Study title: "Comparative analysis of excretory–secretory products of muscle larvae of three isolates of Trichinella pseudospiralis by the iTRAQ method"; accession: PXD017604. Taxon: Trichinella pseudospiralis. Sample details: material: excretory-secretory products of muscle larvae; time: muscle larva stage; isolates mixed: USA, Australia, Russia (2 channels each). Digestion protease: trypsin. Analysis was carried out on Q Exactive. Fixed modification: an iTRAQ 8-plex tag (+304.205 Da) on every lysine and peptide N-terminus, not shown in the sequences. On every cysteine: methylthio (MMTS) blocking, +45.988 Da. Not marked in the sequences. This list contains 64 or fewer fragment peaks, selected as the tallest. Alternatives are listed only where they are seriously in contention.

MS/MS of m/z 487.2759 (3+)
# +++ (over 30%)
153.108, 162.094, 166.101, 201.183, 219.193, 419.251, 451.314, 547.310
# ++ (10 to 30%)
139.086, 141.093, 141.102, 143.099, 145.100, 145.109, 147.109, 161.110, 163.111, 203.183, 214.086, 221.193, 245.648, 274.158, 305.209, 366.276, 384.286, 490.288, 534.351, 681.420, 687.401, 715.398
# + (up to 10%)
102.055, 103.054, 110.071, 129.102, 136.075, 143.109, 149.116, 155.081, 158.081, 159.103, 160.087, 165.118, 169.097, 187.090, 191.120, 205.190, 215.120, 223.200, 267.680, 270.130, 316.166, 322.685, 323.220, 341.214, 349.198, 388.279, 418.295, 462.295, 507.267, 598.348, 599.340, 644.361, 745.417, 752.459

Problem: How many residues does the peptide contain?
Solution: 8 residues in total.

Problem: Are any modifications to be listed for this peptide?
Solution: Yes. To be listed: oxidation on M7.

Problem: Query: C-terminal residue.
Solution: Lysine [K].

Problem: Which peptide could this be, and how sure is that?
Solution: NAGPAFM(+15.99)K (0.99)

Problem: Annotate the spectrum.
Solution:
m/z 547.310: b3
m/z 451.314: y1
m/z 419.251: b1
m/z 305.209: cleaved tag
m/z 715.398: b5
m/z 490.288: b2
m/z 534.351: y2-CH4SO
m/z 687.401: a5
m/z 681.420: y3-CH4SO
m/z 598.348: y2
m/z 462.295: a2
m/z 752.459: y4-CH4SO
m/z 644.361: b4
m/z 745.417: y3

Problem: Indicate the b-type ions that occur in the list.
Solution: b1, b2, b3, b4 and b5.

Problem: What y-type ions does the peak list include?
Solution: y1, y2 and y3.

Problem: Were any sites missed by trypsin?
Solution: Zero.

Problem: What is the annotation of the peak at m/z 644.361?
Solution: m/z 644.361 is identified as b4, representing the first 4 residues (NAGP), charge 1+.